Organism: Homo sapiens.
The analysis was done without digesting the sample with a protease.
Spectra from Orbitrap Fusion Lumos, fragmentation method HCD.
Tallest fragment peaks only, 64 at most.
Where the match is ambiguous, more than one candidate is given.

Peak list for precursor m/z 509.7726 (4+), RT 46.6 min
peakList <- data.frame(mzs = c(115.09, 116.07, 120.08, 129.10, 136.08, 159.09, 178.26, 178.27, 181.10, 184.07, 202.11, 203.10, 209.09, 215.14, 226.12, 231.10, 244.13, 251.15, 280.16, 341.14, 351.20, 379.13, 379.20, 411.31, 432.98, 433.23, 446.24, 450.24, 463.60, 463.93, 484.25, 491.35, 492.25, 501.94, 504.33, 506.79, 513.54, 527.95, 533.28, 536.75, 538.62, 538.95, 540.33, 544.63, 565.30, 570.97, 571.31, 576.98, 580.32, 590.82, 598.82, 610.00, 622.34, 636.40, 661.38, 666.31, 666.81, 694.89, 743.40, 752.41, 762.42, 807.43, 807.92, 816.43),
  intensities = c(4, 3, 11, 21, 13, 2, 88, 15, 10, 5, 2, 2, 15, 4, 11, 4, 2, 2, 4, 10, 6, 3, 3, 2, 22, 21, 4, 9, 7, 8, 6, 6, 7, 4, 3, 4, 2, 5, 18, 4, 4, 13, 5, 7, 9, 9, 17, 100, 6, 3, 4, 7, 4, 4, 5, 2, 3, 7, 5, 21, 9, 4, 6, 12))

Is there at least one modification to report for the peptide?
Yes. To report: cyclisation to pyroglutamate on the N-terminus.

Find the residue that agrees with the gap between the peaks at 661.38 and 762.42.
Delta = 101.04; match: threonine (T) (residue mass 101.05).

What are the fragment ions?
661.38  y5+
762.42  y6+
450.24  y7++
506.79  y8++
580.32  y9++
694.89  y11++
463.60  y11+++
816.43  y13++
544.63  y13+++
576.98  y14+++
432.98  y14++++
610.00  y15+++
209.09  b2+
752.41  b13++
501.94  b13+++
807.43  y13-H2O++
807.92  y13-NH3++
743.40  b13-H2O++
181.10  a2+
280.16  a3+
226.12  int(PQ)
251.15  int(IH)
341.14  int(PQD)
120.08  F immonium
433.23  y14++++ iso1
463.93  y11+++ iso1

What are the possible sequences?
1. [-17.0265]-QPVPQDTKFIHTKPNRF: almost certain, 99%